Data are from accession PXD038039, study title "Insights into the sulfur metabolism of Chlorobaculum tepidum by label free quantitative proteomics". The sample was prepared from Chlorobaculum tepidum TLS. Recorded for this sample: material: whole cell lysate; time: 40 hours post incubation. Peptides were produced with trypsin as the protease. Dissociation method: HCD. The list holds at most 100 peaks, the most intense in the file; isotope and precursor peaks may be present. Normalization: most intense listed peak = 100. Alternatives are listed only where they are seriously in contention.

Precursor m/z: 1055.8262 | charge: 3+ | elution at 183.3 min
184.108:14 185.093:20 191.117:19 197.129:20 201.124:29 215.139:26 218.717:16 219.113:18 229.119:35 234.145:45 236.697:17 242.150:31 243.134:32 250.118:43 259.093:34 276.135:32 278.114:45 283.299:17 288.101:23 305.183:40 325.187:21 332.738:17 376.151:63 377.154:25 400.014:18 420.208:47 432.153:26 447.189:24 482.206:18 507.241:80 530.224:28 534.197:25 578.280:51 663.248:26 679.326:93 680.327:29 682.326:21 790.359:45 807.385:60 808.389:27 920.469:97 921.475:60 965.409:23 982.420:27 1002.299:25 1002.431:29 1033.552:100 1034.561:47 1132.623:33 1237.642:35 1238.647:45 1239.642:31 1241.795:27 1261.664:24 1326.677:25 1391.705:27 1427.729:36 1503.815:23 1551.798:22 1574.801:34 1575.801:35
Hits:
  NYNGFVEGTPYDAM(+15.99)SLEEVIIQTASDASK, 99%
Formula: C137H209N33O51S; Theoretical neutral mass: 3164.4496 Da; Mass error: +2.3 ppm; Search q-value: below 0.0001; Protein match: Superoxide dismutase (sodB, Q8KD44); Residues: 38-66; Precursor neutral mass: 3164.457 Da; Stretches of unproven order: N1-Y2, N3-T9, P10-E17, S28-K29
Peak assignments:
y2+: 234.145
y3+: 305.183
y4+: 420.208
y5+: 507.241
y6+: 578.280
y7+: 679.326
y8+: 807.385
y9+: 920.469
y10+: 1033.552
y11+: 1132.623
y12+: 1261.664
b2+: 278.114
b9+: 982.420
y8-NH3+: 790.359
b4-NH3+: 432.153
b9-NH3+: 965.409
a2+: 250.118
int. SL: 201.124
int. LE-CO: 215.139
int. VE: 229.119
int. IQ: 242.150
int. LE: 243.134
int. EE: 259.093
int. PYD: 376.151
int. PYDA: 447.189
int. YNGF: 482.206
int. PYD M+1: 377.154
y7+ M+1: 680.327
y8+ M+1: 808.389
y9+ M+1: 921.475
y10+ M+1: 1034.561